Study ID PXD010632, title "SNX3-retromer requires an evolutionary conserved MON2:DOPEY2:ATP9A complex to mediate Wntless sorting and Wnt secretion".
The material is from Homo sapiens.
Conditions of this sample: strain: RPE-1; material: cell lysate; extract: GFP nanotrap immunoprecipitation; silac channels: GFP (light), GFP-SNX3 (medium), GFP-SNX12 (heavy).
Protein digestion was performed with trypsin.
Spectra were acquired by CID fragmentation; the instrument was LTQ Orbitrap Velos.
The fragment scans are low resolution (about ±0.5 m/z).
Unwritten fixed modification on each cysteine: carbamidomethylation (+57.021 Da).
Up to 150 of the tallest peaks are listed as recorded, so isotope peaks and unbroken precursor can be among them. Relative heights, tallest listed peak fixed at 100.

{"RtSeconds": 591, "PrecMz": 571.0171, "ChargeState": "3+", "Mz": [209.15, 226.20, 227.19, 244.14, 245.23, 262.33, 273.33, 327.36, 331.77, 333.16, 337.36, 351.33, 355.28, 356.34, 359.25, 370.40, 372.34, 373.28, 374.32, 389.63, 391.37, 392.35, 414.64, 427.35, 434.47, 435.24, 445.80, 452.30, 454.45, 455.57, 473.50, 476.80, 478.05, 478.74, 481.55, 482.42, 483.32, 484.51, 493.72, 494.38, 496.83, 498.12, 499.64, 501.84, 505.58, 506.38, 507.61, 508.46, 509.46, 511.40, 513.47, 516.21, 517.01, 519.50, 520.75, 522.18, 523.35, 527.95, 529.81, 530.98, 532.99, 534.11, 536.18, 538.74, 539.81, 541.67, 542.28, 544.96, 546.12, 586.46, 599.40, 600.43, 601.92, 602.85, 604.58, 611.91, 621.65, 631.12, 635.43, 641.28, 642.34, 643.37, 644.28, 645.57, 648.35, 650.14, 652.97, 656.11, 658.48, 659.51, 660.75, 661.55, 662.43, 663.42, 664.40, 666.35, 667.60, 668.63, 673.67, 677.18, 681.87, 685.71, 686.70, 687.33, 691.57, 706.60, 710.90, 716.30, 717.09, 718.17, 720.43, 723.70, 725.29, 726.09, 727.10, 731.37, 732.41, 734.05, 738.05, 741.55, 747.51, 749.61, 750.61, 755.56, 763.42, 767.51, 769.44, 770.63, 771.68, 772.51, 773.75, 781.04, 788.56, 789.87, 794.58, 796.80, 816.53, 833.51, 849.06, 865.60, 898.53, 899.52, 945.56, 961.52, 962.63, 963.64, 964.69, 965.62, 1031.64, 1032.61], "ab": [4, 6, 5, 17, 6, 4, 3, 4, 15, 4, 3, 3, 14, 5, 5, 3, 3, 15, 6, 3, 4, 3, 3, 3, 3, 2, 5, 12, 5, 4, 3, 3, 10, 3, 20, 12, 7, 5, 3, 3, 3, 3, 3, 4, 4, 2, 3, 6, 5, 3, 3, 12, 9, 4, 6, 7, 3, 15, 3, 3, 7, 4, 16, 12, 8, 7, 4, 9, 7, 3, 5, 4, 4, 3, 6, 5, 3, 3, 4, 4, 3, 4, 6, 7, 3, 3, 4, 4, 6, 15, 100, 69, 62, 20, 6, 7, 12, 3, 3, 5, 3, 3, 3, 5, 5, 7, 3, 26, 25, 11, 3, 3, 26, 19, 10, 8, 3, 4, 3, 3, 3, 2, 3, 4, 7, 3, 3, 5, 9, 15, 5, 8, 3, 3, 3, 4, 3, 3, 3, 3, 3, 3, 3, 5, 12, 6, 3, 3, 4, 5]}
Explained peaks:
351.33  y3 +AEK[+4.0251]
452.30  y4 +T
331.77  y6^2+ +PL
794.58  y7 +K[+4.0251]
865.60  y8 +A
962.63  y9 +P
660.75  y12^2+ +PEK[+4.0251]
725.29  y13^2+ +E
781.04  b14^2+
244.14  b2-18
373.28  b3-18
731.37  b6-18
716.30  b13^2+ or y13-18^2+
963.64  y9 M+1
Suggested sequence: EK[+4.0251]EPEK[+4.0251]PAK[+4.0251]PLTAEK[+4.0251]
Match confidence: very high
Close rivals: none in contention
Modifications: a SILAC label on K2, a SILAC label on K6, a SILAC label on K9 and a SILAC label on K15; Elemental formula: C75H111[2H]16N19O25; Error: +2.3 ppm; Explained intensity: 23%; Bonds covered: 9 of 14; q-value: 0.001; Source protein: Stromal membrane-associated protein 1 (SMAP1, Q8IYB5); Protein's organism: Homo sapiens